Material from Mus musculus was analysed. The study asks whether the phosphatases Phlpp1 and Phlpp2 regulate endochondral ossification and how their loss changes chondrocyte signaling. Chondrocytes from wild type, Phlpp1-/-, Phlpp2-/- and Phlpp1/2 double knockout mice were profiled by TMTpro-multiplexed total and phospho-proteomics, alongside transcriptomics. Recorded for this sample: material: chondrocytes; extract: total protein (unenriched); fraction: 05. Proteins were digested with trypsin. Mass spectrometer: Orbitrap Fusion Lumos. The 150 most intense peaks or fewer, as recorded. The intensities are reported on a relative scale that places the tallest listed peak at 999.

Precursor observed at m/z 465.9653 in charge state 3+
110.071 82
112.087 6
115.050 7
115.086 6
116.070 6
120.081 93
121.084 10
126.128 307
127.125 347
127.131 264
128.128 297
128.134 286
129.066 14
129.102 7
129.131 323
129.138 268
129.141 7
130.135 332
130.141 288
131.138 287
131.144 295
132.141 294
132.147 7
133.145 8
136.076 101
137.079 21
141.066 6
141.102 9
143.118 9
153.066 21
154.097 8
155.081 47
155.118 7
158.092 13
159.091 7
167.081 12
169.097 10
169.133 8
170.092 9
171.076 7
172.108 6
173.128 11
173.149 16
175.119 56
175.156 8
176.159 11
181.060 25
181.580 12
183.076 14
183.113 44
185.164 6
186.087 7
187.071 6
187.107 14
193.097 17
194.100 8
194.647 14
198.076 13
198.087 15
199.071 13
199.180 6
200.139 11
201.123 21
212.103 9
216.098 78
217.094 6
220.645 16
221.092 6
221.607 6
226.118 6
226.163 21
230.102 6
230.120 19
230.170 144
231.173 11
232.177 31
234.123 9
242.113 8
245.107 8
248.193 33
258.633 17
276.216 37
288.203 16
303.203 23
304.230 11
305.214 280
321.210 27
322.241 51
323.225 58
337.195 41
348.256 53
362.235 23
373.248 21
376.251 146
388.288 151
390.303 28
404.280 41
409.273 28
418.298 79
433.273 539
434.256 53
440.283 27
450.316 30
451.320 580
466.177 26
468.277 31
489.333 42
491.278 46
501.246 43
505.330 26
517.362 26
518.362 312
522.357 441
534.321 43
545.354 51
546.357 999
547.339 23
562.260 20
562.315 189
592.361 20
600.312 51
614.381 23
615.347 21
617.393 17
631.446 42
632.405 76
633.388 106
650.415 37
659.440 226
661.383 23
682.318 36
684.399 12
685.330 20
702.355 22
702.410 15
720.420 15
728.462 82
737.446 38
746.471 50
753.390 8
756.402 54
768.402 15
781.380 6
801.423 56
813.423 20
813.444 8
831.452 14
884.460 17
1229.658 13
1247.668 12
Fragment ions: reporter at 126.128 | reporter at 127.125 | reporter at 127.131 | reporter at 128.128 | reporter at 128.134 | reporter at 129.131 | reporter at 129.138 | reporter at 129.141 | reporter at 130.135 | reporter at 130.141 | reporter at 131.138 | reporter at 131.144 | reporter at 132.141 | reporter at 132.147 | reporter at 133.145 | internal LS-CO at 173.128 | internal LS-H2O at 183.113 | internal SQ-H2O at 198.087 | internal LS at 201.123 | internal SQ at 216.098 | y1++ at 226.163 | tag ion at 305.214 | a1 at 348.256 | b1 at 376.251 | b2 at 433.273 | y1 at 451.320 | y2-NH3 at 505.330 | a3 at 518.362 | y2 at 522.357 | b3 at 546.357 | a4 at 631.446 | y3-H2O at 632.405 | y3-NH3 at 633.388 | y3 at 650.415 | b4 at 659.440 | y4-NH3 at 720.420 | b5-H2O at 728.462 | y4 at 737.446 | b5 at 746.471
Peptide call: [TMTpro]-AGLLSQAK[TMTpro]
Confidence in the match: 99%
Calculated monoisotopic mass: 1394.8742 Da | Matched intensity: 73% | Backbone bonds with an ion: 7 of 7 | Species: Mus musculus | Observed mass: 1394.874 Da | Residues whose order the peaks leave open: none